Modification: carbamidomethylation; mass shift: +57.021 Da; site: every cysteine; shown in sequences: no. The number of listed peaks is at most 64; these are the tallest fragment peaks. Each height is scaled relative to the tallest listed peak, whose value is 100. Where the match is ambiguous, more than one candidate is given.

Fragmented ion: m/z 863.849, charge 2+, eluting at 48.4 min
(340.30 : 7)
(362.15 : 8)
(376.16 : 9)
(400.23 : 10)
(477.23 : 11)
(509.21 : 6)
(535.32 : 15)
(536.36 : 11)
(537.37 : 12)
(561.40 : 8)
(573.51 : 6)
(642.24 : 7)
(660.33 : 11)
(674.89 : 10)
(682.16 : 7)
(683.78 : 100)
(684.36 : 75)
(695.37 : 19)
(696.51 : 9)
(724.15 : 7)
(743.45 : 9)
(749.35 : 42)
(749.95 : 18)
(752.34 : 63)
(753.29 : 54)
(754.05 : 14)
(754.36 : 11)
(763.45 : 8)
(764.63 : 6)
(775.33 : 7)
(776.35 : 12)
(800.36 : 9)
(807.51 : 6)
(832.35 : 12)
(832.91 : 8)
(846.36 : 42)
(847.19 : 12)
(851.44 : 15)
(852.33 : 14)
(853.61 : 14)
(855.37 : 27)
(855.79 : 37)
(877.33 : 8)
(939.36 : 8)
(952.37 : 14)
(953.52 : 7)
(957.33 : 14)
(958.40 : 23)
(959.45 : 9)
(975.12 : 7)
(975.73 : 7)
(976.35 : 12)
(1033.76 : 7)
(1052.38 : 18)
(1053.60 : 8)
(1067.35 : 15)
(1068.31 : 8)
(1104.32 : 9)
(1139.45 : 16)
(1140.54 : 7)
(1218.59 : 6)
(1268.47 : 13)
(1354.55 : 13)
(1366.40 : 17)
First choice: NTDEEADTVGCCSLR (probable)
Theoretical neutral mass: 1725.6934 Da | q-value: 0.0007 | Residues the ladder does not order: N1-A6, C12-R15
Assignments: 535.32 y4, 695.37 y5, 752.34 y6, 851.44 y7, 952.37 y8, 1067.35 y9, 660.33 b6, 775.33 b7, 642.24 b6-H2O, 957.33 b9-H2O, 958.40 b9-NH3, 855.79 parent-NH3²⁺, 696.51 y5 M+1, 953.52 y8 M+1, 959.45 b9-NH3 M+1, 1068.31 y9 M+1

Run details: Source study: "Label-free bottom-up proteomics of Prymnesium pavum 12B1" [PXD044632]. organism=Prymnesium parvum. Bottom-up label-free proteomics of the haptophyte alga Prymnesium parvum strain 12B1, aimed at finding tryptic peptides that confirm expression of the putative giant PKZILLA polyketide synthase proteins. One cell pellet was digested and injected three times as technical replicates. Experimental condition: strain: 12B1; material: lyophilized cell pellet; extract: tryptic peptides (urea/SDS lysate). Cleavage enzyme: trypsin. Instrument used: Orbitrap Fusion. Fragmentation used: CID. Fragment tolerance: 0.5 m/z.